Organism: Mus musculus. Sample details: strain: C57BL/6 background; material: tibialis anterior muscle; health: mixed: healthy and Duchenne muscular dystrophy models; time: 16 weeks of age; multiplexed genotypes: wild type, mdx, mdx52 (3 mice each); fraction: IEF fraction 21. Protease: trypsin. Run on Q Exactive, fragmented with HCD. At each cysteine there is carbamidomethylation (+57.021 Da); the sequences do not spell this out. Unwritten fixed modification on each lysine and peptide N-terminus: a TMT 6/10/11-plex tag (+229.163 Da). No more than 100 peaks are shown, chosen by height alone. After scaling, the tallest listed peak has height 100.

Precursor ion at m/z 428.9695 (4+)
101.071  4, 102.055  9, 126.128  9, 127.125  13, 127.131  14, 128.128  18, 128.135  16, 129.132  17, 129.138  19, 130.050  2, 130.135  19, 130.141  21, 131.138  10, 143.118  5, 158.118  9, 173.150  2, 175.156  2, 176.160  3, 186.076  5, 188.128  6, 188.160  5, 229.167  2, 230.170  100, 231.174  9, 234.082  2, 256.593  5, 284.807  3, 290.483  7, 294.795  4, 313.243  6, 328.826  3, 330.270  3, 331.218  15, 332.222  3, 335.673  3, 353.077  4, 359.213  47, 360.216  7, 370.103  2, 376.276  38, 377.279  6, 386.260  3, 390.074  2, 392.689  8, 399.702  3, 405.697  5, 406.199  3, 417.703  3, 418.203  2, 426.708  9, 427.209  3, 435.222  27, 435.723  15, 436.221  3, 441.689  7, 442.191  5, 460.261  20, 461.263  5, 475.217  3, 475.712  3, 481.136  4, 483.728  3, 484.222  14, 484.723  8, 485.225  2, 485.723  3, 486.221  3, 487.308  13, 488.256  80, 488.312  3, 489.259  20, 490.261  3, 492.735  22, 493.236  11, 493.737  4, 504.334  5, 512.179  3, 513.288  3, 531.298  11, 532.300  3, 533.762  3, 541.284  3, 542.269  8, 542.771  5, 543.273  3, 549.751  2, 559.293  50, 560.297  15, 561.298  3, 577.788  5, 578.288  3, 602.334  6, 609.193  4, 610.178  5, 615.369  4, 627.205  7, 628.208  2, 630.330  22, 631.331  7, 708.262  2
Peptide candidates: no reliable match